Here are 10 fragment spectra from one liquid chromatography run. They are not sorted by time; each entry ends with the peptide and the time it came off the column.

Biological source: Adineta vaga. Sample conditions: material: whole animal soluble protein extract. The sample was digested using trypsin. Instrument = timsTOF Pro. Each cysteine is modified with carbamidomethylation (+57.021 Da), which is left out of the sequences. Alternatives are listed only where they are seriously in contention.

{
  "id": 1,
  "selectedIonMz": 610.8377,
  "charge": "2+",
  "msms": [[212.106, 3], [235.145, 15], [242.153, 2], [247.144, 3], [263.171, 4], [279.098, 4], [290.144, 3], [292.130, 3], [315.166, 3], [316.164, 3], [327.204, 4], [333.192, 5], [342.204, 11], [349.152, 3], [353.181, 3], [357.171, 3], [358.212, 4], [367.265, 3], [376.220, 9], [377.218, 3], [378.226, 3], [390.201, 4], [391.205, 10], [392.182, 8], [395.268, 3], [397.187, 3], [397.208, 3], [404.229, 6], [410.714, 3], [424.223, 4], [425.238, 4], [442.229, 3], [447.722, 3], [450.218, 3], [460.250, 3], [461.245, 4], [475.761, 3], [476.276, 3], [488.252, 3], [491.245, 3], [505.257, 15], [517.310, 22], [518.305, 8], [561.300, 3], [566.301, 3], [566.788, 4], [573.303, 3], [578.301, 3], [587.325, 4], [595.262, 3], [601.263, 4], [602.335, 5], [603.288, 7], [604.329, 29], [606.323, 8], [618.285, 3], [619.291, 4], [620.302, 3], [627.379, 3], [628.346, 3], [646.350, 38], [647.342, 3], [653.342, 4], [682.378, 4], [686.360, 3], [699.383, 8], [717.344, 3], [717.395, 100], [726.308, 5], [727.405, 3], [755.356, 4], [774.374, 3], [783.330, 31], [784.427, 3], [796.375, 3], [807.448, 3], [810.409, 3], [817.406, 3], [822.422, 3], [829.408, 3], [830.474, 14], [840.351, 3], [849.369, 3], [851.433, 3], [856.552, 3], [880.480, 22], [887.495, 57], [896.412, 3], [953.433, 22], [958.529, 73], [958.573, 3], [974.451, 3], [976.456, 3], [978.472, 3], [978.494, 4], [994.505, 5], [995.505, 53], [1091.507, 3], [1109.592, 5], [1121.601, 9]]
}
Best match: VYAGIAELATGR
Conf.: secure
Interpreted peaks:
a2 235.145
internal-AGI 242.153
internal-YAG 292.130
y6-NH3++ 315.166
b3-H2O 316.164
y3 333.192
b4 391.205
y4 404.229
y5 517.310
y11++ 561.300
y6-H2O 628.346
y6 646.350
b7-H2O 686.360
y7-H2O 699.383
y7 717.395
y8 830.474
y9 887.495
y10 958.529
y11 1121.601
Recorded at 49.7 min

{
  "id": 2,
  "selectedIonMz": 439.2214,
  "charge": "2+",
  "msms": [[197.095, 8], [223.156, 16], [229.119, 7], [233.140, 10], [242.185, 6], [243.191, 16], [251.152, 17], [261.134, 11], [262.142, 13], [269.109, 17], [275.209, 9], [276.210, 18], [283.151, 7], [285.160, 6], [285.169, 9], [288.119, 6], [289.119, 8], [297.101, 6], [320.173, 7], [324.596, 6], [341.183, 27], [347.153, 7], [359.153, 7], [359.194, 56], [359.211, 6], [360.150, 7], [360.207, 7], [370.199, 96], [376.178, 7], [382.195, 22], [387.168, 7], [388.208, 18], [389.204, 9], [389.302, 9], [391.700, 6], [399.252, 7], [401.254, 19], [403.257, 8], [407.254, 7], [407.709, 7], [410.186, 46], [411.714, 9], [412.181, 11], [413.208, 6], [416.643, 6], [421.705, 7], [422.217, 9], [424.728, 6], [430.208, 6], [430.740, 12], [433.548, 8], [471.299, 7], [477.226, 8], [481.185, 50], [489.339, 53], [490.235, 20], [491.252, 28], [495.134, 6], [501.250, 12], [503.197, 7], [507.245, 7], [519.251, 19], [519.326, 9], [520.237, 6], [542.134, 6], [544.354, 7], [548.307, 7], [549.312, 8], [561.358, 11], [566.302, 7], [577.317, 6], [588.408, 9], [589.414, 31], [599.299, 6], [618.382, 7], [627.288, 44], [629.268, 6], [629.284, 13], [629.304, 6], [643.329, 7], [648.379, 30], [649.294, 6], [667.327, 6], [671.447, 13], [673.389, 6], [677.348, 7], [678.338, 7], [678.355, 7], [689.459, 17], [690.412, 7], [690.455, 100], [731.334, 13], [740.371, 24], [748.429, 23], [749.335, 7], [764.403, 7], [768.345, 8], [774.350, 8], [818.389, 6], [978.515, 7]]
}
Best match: HLHMPDK
Conf.: secure
Interpreted peaks:
a2 223.156
b2-H2O 233.140
b2 251.152
y2 262.142
y3-H2O 341.183
y3 359.194
b3-H2O 370.199
internal-LHM 382.195
b3 388.208
internal-HMPD 481.185
y4 490.235
b4 519.251
y5 627.288
b6 731.334
y6 740.371
Recorded at 3.1 min

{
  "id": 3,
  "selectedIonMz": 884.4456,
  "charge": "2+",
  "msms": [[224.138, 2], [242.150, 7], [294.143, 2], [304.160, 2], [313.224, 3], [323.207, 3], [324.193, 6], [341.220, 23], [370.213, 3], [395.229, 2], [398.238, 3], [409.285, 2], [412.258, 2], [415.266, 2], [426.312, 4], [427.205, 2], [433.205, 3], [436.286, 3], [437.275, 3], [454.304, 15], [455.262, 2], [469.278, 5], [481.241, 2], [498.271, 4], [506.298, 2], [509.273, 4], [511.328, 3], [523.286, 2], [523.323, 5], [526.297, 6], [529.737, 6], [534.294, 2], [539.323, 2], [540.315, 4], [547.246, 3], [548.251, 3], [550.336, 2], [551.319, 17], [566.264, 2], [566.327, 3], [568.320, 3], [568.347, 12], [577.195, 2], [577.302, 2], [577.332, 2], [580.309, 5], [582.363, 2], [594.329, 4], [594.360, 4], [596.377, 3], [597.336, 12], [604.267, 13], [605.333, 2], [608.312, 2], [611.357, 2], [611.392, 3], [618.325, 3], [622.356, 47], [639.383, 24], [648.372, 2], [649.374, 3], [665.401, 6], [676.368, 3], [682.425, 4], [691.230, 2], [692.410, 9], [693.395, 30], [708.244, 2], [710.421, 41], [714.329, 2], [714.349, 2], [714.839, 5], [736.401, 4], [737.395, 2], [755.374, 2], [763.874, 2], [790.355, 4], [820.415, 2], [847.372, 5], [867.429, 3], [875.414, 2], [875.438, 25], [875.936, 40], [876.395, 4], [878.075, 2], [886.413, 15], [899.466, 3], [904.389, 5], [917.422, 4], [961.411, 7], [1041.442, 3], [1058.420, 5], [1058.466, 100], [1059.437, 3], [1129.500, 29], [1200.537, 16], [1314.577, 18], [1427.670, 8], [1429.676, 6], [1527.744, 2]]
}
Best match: QLVLNAAPGGGWGNEER
Conf.: secure
Interpreted peaks:
b2-H2O 224.138
b2 242.150
y2 304.160
a3 313.224
b3-H2O 323.207
b3-NH3 324.193
b3 341.220
internal-VLNA 398.238
y3 433.205
b4-H2O 436.286
b4-NH3 437.275
b4 454.304
y10++ 529.737
y4 547.246
b5-H2O 550.336
b5-NH3 551.319
b5 568.347
y5 604.267
a6 611.392
b6-NH3 622.356
b6 639.383
a7 682.425
b7-H2O 692.410
b7-NH3 693.395
b7 710.421
y14++ 714.329
y15++ 763.874
y6 790.355
y16++ 820.415
y7 847.372
precursor-H2O++ 875.438
precursor-NH3++ 875.936
y8 904.389
y9 961.411
y10-NH3 1041.442
y10 1058.466
y11 1129.500
y12 1200.537
y13 1314.577
y14 1427.670
Recorded at 52.2 min

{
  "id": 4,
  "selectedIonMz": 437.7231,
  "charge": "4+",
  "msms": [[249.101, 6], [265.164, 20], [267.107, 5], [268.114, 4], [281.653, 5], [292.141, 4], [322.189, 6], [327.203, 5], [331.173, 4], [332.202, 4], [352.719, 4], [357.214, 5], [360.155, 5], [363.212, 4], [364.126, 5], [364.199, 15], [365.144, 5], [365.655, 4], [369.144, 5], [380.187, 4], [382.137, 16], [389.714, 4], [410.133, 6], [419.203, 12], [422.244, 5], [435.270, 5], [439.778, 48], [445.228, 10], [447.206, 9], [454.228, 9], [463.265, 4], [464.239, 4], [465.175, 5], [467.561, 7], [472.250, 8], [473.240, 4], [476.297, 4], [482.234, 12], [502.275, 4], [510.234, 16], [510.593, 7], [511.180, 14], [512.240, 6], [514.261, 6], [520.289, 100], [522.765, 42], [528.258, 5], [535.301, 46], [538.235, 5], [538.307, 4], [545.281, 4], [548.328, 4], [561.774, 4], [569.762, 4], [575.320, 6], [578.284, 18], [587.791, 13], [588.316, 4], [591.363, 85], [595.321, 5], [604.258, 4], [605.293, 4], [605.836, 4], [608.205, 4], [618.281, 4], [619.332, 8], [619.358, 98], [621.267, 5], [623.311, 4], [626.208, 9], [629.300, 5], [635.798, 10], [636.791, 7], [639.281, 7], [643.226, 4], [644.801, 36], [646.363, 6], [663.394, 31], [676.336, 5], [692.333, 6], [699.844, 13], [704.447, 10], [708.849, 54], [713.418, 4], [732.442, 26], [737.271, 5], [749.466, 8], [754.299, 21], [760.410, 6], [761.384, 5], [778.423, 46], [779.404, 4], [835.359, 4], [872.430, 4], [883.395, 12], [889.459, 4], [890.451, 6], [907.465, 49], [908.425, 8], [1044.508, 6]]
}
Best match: FALKDEHEDKVNFR
Conf.: secure
Interpreted peaks:
y2 322.189
b3 332.202
internal-LKD 357.214
internal-DEH-H2O 364.126
internal-DEH 382.137
y6++ 389.714
y3-NH3 419.203
y7-H2O++ 445.228
internal-KDEH 510.234
y12+++ 510.593
internal-DEHE 511.180
y8++ 522.765
y4 535.301
b5 575.320
y9-H2O++ 578.284
y10-H2O++ 635.798
y10++ 644.801
y5-NH3 646.363
y5 663.394
y11-H2O++ 699.844
y11++ 708.849
y6-H2O 760.410
y6 778.423
y7-H2O 889.459
y7 907.465
Recorded at 27.9 min

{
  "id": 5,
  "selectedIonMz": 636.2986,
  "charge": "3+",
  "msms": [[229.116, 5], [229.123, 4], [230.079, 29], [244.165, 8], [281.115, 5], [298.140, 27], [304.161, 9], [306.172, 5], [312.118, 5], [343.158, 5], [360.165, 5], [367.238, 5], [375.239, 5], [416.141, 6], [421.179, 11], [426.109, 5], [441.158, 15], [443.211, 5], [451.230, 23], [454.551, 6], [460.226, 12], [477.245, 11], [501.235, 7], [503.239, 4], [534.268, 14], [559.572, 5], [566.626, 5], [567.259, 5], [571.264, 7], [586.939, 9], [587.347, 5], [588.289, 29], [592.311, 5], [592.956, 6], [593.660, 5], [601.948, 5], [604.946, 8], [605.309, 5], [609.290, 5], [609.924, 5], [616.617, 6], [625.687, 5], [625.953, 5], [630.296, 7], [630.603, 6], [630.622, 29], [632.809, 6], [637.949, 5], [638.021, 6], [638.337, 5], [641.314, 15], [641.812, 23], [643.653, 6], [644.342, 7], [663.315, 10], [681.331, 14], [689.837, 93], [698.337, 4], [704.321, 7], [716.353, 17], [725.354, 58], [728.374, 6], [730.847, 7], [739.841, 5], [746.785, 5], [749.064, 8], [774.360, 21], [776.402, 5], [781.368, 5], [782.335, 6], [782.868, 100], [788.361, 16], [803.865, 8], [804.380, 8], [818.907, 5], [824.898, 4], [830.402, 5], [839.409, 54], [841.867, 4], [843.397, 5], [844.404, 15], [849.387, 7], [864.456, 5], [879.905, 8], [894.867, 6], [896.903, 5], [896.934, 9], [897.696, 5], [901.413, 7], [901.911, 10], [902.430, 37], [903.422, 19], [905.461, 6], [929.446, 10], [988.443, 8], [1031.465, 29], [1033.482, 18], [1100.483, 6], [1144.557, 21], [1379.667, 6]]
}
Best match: DNIDAPHIEWQHFER
Conf.: secure
Interpreted peaks:
internal-ID 229.116
b2 230.079
y2 304.161
b3 343.158
b4-NH3 441.158
y6-NH3++ 443.211
y3 451.230
internal-PHIE 477.245
b9++ 503.239
y4-NH3 571.264
y4 588.289
precursor-H2O+++ 630.296
precursor-NH3+++ 630.622
y9-NH3++ 632.809
y9++ 641.314
y9++ isotope 641.812
y10-NH3++ 681.331
y10++ 689.837
y5-H2O 698.337
y5 716.353
y11++ 725.354
y12-NH3++ 774.360
y12++ 782.868
y13-H2O++ 830.402
y13++ 839.409
y6 902.430
b9-NH3 988.443
y7 1031.465
y8 1144.557
Recorded at 52.0 min

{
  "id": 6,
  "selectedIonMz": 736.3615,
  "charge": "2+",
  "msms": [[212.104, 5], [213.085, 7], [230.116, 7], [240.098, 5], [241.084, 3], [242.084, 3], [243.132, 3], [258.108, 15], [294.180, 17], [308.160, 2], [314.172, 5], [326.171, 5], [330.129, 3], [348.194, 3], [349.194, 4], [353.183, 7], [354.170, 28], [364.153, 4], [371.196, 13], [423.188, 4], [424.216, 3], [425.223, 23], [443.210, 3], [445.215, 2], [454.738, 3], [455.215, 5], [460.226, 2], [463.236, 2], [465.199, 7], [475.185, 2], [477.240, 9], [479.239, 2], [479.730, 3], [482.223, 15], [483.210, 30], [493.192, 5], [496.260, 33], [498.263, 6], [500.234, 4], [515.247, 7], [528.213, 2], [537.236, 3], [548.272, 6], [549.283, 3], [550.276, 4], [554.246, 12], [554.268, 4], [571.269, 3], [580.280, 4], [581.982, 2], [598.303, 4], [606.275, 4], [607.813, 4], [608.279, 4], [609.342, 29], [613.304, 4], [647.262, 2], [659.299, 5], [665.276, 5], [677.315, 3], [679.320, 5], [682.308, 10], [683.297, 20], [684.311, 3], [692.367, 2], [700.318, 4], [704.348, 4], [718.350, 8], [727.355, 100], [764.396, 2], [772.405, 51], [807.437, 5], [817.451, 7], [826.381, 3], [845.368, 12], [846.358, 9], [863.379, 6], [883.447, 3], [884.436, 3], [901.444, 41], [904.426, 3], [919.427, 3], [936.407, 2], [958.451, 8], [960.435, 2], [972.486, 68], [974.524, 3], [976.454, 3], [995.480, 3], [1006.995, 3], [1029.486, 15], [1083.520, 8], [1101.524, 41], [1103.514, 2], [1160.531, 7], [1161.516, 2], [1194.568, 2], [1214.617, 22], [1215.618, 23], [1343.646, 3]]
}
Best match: QELEAEYLAMFK
Conf.: secure
Interpreted peaks:
a2 230.116
b2-H2O 240.098
b2-NH3 241.084
internal-EL 243.132
b2 258.108
y2 294.180
internal-LEA 314.172
internal-EAE 330.129
internal-YLA 348.194
b3-H2O 353.183
b3-NH3 354.170
internal-AEY 364.153
b3 371.196
y3 425.223
internal-LAMF 463.236
y4-NH3 479.239
b4-H2O 482.223
b4-NH3 483.210
internal-EAEY 493.192
y4 496.260
b4 500.234
b5-NH3 554.246
b5 571.269
y10++ 607.813
y5 609.342
b6-H2O 682.308
b6-NH3 683.297
b6 700.318
precursor-H2O++ 727.355
y6 772.405
b7-H2O 845.368
b7-NH3 846.358
b7 863.379
y7-H2O 883.447
y7-NH3 884.436
y7 901.444
b8-H2O 958.451
y8 972.486
b8 976.454
b9-H2O 1029.486
y9-H2O 1083.520
y9 1101.524
b10-H2O 1160.531
b10-NH3 1161.516
y10 1214.617
y10 isotope 1215.618
y11 1343.646
Recorded at 74.5 min

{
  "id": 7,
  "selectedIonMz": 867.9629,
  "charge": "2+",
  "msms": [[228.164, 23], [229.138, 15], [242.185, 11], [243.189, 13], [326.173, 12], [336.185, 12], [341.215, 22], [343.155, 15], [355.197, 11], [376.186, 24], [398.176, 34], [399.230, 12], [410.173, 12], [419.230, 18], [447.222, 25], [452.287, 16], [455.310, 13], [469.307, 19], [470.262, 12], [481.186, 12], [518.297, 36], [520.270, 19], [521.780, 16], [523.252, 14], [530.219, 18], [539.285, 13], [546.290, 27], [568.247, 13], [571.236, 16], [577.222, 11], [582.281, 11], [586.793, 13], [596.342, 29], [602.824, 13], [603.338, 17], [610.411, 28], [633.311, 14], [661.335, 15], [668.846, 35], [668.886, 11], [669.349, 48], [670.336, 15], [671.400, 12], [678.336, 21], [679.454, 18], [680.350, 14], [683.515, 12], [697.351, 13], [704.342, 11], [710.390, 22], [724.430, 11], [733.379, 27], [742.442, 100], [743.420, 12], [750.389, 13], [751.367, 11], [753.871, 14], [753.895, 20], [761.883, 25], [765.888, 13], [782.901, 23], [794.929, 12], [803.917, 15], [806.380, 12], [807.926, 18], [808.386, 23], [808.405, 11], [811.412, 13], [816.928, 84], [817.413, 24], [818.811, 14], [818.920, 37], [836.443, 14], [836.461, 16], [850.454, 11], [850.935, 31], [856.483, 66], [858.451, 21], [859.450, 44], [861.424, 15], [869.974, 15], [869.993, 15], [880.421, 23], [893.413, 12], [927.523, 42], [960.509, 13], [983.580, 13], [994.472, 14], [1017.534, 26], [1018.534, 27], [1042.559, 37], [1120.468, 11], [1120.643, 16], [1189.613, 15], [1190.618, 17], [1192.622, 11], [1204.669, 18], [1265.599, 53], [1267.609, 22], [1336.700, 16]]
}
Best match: VAVEFFDANPEIQKK
Conf.: secure
Interpreted peaks:
a3 242.185
internal-VEF 376.186
b4 399.230
internal-AVEF 447.222
a5 518.297
y9++ 521.780
internal-VEFF 523.252
b5 546.290
y10-NH3++ 586.793
internal-PEIQK 596.342
y11++ 668.846
y11++ isotope 669.349
y6-H2O 724.430
y12++ 733.379
y6 742.442
y13++ 782.901
b7 808.386
y7 856.483
precursor-NH3++ 859.450
b8-H2O 861.424
y8 927.523
y9 1042.559
y10 1189.613
y10 isotope 1190.618
y11 1336.700
Recorded at 52.1 min

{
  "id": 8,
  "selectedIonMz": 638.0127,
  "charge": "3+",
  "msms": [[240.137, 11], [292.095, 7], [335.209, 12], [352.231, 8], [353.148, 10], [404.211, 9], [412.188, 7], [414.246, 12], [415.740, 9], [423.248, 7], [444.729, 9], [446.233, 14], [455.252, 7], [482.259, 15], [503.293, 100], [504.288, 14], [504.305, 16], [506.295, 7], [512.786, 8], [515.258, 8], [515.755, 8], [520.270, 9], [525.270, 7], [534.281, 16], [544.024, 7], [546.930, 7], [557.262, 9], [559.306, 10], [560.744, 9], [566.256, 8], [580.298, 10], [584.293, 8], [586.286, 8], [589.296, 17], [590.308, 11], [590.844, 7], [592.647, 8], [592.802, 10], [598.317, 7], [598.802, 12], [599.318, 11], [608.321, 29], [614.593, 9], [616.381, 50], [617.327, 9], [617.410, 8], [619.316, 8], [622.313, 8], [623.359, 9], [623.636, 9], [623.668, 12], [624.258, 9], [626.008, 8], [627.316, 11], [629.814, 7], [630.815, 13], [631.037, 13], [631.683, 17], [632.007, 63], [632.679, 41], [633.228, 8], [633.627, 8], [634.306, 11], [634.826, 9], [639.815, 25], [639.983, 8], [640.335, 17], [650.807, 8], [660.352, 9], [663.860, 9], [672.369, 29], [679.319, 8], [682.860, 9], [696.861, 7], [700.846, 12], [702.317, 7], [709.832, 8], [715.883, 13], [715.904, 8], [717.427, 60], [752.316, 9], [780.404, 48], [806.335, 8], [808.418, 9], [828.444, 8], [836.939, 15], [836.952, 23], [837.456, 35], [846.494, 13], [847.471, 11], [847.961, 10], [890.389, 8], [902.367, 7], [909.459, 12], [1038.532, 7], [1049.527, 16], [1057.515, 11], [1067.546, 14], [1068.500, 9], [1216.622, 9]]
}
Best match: [Gln->pyro-Glu]-QKIESKPDGTQTLTINR
Conf.: secure
Interpreted peaks:
b2 240.137
b3-H2O 335.209
y7-H2O++ 414.246
y7++ 423.248
b8-H2O++ 446.233
b4 482.259
y4 503.293
b10-H2O++ 525.270
b10++ 534.281
b11-H2O++ 589.296
y11-H2O++ 599.318
y11++ 608.321
y5 616.381
precursor-H2O+++ 632.007
b12-H2O++ 639.815
y12-NH3++ 663.860
y12++ 672.369
b13-NH3++ 696.861
y13++ 715.883
y6 717.427
y14++ 780.404
y7-NH3 828.444
y15++ 836.952
y15++ isotope 837.456
b8 909.459
b10-H2O 1049.527
b10 1067.546
Recorded at 22.7 min

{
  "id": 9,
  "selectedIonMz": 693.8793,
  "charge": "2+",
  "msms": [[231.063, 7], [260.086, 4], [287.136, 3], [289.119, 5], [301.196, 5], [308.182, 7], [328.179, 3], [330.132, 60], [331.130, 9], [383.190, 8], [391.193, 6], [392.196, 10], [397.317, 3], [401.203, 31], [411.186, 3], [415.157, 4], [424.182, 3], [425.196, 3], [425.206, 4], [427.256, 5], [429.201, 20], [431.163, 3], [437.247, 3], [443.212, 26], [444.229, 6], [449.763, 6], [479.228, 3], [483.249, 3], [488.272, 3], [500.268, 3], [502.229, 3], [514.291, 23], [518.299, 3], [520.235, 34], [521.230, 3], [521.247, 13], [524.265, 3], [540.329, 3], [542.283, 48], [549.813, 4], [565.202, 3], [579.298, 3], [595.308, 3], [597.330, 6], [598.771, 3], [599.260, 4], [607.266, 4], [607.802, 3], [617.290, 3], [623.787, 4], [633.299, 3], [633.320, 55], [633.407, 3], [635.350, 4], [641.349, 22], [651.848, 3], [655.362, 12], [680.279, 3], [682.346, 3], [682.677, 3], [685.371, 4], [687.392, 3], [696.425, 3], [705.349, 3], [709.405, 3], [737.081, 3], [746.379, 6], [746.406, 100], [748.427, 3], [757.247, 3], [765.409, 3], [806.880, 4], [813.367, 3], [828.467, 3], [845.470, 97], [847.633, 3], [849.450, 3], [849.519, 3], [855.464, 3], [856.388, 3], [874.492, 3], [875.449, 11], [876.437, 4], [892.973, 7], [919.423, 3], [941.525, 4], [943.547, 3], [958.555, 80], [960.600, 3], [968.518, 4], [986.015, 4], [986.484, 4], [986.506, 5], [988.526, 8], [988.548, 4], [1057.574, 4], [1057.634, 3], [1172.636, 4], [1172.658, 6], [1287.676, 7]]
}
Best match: VDDVLVLLESER
Conf.: secure
Interpreted peaks:
internal-DD 231.063
y2-NH3 287.136
b3 330.132
y3 391.193
a4 401.203
b4-H2O 411.186
internal-DVLV 427.256
b4 429.201
internal-DDVL 443.212
y4-H2O 502.229
a5 514.291
y4 520.235
b5-H2O 524.265
b5 542.283
y5 633.320
b6 641.349
precursor-NH3++ 685.371
y6 746.406
y7 845.470
b8-H2O 849.519
y8-NH3 941.525
y8 958.555
y9 1057.634
y10 1172.658
y11 1287.676
Recorded at 78.0 min

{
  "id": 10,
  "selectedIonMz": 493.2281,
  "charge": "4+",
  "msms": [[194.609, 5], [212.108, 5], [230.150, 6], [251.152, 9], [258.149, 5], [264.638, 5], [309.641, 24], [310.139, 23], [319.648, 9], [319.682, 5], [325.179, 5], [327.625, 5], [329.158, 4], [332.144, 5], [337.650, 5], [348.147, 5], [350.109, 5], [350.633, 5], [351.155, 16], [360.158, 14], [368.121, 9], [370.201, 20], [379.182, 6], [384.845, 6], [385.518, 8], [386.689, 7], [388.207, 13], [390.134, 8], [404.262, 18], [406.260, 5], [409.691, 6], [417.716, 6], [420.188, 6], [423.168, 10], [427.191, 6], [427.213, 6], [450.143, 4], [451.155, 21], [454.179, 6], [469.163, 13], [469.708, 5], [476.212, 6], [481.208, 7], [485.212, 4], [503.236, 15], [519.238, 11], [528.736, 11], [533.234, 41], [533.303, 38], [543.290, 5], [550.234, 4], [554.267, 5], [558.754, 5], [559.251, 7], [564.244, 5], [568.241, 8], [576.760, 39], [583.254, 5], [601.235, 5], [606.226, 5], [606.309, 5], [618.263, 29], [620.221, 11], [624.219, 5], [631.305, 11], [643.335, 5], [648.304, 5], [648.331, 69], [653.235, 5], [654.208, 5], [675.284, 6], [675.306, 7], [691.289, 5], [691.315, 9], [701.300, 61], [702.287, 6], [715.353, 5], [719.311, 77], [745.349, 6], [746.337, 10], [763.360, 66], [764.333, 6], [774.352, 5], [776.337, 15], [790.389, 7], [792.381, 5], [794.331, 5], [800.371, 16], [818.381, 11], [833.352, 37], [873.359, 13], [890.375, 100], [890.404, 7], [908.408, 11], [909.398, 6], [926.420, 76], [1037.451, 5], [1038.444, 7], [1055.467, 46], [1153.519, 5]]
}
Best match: HIHDDTVPEYDDETKR
Conf.: secure
Interpreted peaks:
b3++ 194.609
internal-TK 230.150
b2 251.152
y4-H2O++ 258.149
b6-H2O++ 351.155
b6++ 360.158
internal-HDD 368.121
b3-H2O 370.201
y9+++ 384.845
b3 388.207
y3 404.262
b7++ 409.691
internal-IHDD 481.208
b4 503.236
y8-H2O++ 519.238
y4 533.303
y9-NH3++ 568.241
y9++ 576.760
b5 618.263
internal-PEYDD 620.221
y5-NH3 631.305
y5 648.331
a6 691.315
b6-H2O 701.300
b6 719.311
y6-H2O 745.349
y6-NH3 746.337
y6 763.360
a7 790.389
b7-H2O 800.371
b7 818.381
y7-H2O 908.408
y7-NH3 909.398
y7 926.420
y8-H2O 1037.451
y8-NH3 1038.444
y8 1055.467
Recorded at 17.3 min